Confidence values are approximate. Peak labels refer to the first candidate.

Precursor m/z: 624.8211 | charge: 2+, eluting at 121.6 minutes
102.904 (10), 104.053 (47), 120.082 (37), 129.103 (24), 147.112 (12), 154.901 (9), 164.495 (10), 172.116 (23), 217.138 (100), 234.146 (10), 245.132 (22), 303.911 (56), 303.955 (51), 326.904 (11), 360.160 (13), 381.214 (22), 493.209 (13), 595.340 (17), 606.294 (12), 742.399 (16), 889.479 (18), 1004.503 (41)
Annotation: 104.053 immonium M, 120.082 immonium F, 129.103 y1-H2O, 147.112 y1, 217.138 a2, 234.146 y2, 245.132 b2, 360.160 b3, 381.214 y3, 595.340 y5, 742.399 y6, 889.479 y7, 1004.503 y8
Possible peptides:
- MLDFFTIFSK (prob. 99%)
Formula: C61H89N11O15S; Precursor mass error: +1.3 ppm; Explained intensity: 66%; Protein match: Signal recognition particle receptor subunit alpha (Srpra, Q9DBG7); Protein positions: 1-10; Observed mass: 1247.628 Da

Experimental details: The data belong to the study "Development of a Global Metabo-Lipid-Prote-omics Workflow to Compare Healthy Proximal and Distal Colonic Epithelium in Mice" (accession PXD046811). Material from Mus musculus was analysed. Experimental condition: genotype: wild type; health: healthy. Digestion protease: trypsin. Instrument and fragmentation method: Q Exactive HF-X, HCD.